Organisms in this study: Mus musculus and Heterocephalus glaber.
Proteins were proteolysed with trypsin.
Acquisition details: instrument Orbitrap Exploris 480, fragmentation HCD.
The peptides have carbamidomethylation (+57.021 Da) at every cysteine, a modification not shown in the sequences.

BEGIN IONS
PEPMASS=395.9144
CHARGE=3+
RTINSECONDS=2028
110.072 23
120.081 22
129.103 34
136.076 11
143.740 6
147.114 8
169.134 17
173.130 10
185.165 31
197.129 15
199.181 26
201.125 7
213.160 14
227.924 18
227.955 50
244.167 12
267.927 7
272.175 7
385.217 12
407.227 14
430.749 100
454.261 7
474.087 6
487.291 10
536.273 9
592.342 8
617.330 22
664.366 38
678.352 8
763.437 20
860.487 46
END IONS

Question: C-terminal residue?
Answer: K, that is, lysine.

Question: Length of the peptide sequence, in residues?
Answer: It contains 10 residues.

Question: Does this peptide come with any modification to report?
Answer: Yes; deamidation on Q7.

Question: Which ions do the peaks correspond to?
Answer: 147.114 y1, 244.167 y2, 407.227 y3, 536.273 y4, 664.366 y5, 763.437 y6, 860.487 y7, 430.749 y7++, 487.291 y8++, 213.160 b2, 129.103 y1-H2O, 185.165 a2, 169.134 internal PV-CO, 197.129 internal PV, 617.330 internal PVKQ[Deamidated]Y, 136.076 Y immonium

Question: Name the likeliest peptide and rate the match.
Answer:
1) VLIPVKQ[Deamidated]YPK, 99%

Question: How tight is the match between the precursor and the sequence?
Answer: Theoretical m/z = 395.9129, thus error = +3.8 ppm.

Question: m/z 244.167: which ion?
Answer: For m/z 244.167, the assignment is y2: the last 2 residues (PK), charge 1+.

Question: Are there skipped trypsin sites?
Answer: Missed cleavages: 1; C-terminal to K6.

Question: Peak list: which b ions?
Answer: b2.